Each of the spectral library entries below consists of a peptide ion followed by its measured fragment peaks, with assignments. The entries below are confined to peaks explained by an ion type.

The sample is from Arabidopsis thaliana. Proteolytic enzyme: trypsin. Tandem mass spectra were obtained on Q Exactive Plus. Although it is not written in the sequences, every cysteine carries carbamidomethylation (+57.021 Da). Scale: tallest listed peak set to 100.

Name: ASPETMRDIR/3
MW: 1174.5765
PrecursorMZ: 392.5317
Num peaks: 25
84.045 6 imm(E-18)
86.097 47 imm(L/I)
88.040 4 imm(D)
102.055 5 imm(E)
104.053 9 imm(M)
112.087 3 imm(R-17)
131.081 36 a2
158.092 3 y1-17
159.076 26 b2
175.119 24 y1
271.177 3 y2-17
288.203 100 y2
336.683 3 y5-18^2
339.842 24 y8^3
396.213 17 y6^2
451.729 3 y7-18^2
452.220 3 y7-17^2
460.734 26 y7^2
500.748 4 y8-17^2
504.224 5 internal TMRD
509.261 48 y8^2
552.776 5 y9^2
672.358 4 y5-18
730.318 38 internal PETMRD
774.390 3 y6-17
Match probability: 99%